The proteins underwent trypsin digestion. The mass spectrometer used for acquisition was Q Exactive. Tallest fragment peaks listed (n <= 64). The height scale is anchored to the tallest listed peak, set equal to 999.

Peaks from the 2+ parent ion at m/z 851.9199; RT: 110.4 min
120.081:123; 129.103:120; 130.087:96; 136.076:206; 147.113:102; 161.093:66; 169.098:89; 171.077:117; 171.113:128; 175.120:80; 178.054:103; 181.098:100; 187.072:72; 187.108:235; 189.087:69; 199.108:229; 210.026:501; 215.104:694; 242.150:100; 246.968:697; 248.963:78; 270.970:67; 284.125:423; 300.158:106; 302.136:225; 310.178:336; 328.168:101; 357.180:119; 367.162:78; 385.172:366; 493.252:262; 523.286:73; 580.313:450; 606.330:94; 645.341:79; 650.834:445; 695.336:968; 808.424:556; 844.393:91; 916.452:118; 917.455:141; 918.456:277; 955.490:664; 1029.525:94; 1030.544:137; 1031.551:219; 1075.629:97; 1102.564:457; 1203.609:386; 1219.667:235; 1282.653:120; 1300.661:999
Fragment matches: 147.113 y1+; 310.178 y2+; 523.286 y4+; 580.313 y5+; 695.336 y6+; 808.424 y7+; 955.490 y8+; 1102.564 y9+; 1203.609 y10+; 1300.661 y11+; 650.834 y11++; 215.104 b2+; 302.136 b3+; 129.103 y1-H2O+; 130.087 y1-NH3+; 1282.653 y11-H2O+; 284.125 b3-H2O+; 385.172 b4-H2O+; 187.108 a2+; 161.093 ST-CO internal; 171.077 ST-H2O internal; 171.113 TP-CO internal; 181.098 TP-H2O internal; 189.087 ST internal; 199.108 TP internal; 300.158 TPT internal; 606.330 PTFFI internal; 120.081 immonium F; 136.076 immonium Y
Leading candidate: VDSTPTFFIN(+0.98)GNVYK, 0.99
PTMs: deamidation on N10; Calculated mass: 1701.8250 Da; Precursor error: +0.1 ppm; Order taken from the database: V1-D2, N12-V13